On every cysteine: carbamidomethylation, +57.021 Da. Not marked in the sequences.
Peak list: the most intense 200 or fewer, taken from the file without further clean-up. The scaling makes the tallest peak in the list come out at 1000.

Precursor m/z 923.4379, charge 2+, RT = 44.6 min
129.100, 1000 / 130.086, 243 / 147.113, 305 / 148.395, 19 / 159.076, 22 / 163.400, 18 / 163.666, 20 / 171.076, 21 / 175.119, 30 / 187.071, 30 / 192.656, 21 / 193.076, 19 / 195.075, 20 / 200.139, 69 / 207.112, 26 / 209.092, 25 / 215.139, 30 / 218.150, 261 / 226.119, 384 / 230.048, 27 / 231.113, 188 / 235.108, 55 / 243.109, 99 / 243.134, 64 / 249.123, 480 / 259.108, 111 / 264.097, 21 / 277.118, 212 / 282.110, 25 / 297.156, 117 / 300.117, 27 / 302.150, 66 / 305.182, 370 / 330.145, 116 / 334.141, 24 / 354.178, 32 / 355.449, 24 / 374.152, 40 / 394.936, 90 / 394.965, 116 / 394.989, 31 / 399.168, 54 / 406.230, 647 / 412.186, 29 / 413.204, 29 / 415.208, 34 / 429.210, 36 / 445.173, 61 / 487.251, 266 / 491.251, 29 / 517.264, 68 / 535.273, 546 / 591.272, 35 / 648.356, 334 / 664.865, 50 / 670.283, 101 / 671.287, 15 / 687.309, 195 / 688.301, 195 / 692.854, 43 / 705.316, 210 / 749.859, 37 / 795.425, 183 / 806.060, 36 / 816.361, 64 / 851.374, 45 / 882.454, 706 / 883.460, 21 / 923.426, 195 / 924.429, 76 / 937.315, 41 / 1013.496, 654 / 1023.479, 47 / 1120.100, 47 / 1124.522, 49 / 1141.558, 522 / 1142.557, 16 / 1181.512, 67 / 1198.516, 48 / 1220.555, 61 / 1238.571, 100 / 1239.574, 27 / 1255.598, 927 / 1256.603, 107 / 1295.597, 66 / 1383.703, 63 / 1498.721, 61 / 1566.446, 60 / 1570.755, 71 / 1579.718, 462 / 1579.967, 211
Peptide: EFADKNQMSFIETSAK
Posterior probability: 99%
Mods: none
Mass error: -0.1 ppm
Bonds covered: 14 of 15
Source protein: Putative rab15, 13, 10, 1, 35, 5, and (A0A3Q0KV72)
Protein positions: 138-153
Measured neutral mass: 1844.861 Da
Residues whose order the peaks leave open: E1-F2
Peak assignments: 1255.60 y11, 882.45 y8, 1013.50 y9, 406.23 y4, 535.27 y5, 1141.56 y10, 249.12 a2, 305.18 y3, 648.36 y6, 147.11 y1, 218.15 y2, 130.09 y1-17, 277.12 b2, 705.32 b6, 687.31 b6-18, 688.30 b6-17, 795.43 y7, 330.15 b3-18, 259.11 b2-18, 1256.60 y11 iso1, 1238.57 y11-17, 243.11 internal NQ, 200.14 y2-18, 517.26 y5-18, 243.13 internal IE, 1383.70 y12, 1498.72 y13, 445.17 b4-18, 235.11 internal SF, 1124.52 y10-17, 1198.52 b10, 374.15 internal NQM, 749.86 y13^2, 429.21 internal ADKN, 591.27 b5, 215.14 internal IE-28, 187.07 internal AD, 491.25 internal FIET, 1239.57 y11-17 iso1, 207.11 internal SF-28, 334.14 internal FAD, 159.08 internal SA, 883.46 y8 iso1, 1142.56 y10 iso1

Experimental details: Sample origin: Schistosoma mansoni. Sample conditions: material: esophageal fragment; time: adult, 45 days after mouse infection. The peptides result from digestion with trypsin.